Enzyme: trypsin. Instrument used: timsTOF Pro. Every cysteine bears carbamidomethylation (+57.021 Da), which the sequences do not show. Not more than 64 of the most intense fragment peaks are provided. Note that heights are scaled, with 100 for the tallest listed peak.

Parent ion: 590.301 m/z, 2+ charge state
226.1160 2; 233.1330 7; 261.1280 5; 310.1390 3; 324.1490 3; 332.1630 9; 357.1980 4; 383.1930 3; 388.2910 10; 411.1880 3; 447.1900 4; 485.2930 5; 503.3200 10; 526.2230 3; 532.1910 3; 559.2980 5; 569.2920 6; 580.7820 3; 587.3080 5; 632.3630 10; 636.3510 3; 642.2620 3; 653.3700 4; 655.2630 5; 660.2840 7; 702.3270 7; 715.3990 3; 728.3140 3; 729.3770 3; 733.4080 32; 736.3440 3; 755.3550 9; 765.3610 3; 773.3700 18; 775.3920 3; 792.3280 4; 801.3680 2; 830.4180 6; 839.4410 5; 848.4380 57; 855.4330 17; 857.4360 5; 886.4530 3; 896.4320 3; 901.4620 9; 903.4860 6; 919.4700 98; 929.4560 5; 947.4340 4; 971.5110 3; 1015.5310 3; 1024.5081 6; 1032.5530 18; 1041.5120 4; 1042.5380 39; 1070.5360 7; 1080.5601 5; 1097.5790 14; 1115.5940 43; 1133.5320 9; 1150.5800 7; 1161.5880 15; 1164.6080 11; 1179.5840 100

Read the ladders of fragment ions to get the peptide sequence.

Converting the precursor at m/z 590.301 (2+) to neutral mass gives 1178.587 Da.

Stepping through the y ions from the C-terminus, beginning from water plus a proton (19.018):
y? 388.2910: +369.2732 = residues not identified by this step
y? 503.3200: +115.0290 = D
y? 632.3630: +129.0430 = E
y? 733.4080: +101.0450 = T
y? 848.4380: +115.0300 = D
y? 919.4700: +71.0320 = A
y? 1032.5530: +113.0830 = L/I
Beyond the last y ion, up to the whole peptide (MH+): 147.04 = M(+15.99)

Reading the b ions from the N-terminus, with a proton (1.007) as the start:
b2 261.1280: +260.1207 = perhaps L/I + M(+15.99), or P + Y (order unknown)
b3 332.1630: +71.0350 = A
b4 447.1900: +115.0270 = D

So far the sequence reads M[Oxidation]LADTED(369.2732 Da), with masses in place of the unread parts. Read L as L or I.

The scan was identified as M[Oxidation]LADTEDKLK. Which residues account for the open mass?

The gap of 369.2732 is KLK, calculated 369.274.
The peptide's calculated mass is 1178.585 Da.

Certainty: very strong, 99%
Ions assigned: 1179.5840: p, 919.4700: y8, 848.4380: y7, 733.4080: y6, 1032.5530: y9, 388.2910: y3, 632.3630: y5, 503.3200: y4, 332.1630: b3, 901.4620: y8-H2O, 233.1330: a2, 830.4180: y7-H2O, 261.1280: b2, 447.1900: b4, 715.3990: y6-H2O, 383.1930: b4-CH4SO, 1015.5310: y9-NH3